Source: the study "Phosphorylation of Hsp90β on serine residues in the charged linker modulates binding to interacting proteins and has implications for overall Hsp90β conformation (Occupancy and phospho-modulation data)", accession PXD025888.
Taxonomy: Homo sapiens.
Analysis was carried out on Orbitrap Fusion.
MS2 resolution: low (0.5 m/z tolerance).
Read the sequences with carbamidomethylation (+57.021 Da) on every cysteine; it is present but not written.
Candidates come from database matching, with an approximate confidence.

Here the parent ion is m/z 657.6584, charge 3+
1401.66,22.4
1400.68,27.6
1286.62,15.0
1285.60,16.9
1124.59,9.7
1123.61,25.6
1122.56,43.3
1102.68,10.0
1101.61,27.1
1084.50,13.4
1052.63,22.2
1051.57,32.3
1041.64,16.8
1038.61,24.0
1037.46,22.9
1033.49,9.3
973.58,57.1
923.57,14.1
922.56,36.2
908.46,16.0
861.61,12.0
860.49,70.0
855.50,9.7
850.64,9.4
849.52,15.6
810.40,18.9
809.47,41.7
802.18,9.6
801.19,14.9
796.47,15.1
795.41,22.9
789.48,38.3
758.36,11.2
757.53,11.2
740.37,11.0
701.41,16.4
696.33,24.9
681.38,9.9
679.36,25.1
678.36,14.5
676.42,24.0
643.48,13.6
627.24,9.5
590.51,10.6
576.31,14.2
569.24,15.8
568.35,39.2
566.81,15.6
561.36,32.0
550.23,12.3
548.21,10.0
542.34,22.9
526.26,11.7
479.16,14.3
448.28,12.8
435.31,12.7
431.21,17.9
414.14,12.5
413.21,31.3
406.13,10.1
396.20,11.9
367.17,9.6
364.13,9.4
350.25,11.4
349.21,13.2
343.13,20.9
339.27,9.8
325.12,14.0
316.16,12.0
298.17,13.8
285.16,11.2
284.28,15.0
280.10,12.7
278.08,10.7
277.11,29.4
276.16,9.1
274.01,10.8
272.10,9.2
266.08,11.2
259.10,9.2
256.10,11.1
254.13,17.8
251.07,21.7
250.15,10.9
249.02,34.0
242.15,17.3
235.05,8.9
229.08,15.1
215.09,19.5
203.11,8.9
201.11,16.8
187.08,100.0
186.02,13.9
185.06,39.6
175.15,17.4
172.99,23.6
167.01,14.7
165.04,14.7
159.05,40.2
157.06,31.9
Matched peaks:
284.28  y2 +EK[+8.0142]
431.21  y3 +F
568.35  y4 +H
696.33  y5 +Q
809.47  y6 +L
922.56  y7 +L
1051.57  y8 +E
526.26  y8²⁺
1122.56  y9 +A
1285.60  y10 +Y
643.48  y10²⁺
1400.68  y11 +D
757.53  y12²⁺ +I
801.19  y13²⁺ +S
849.52  y14²⁺ +P
187.08  b2 +AD
274.01  b3 +S
413.21  y3-H2O
678.36  y5-H2O
679.36  y5-NH3
256.10  b3-H2O
159.05  a2
343.13  a4
569.24  y4+i
810.40  y6+i
923.57  y7+i
1052.63  y8+i
1123.61  y9+i
1286.62  y10+i
1401.66  y11+i
Putative peptide: ADSPSIDYAELLQHFEK[+8.0142]
Chance of being right: 99%
Close rivals: none
Elemental formula: C82[13C]6H131N19[15N]2O30
Mass error: +1.1 ppm
Backbone bonds with an ion: 14 of 16
From protein: Protein VAC14 homolog (VAC14, Q08AM6)
Protein positions: 741-757
Species: Homo sapiens
Precursor neutral mass: 1969.953 Da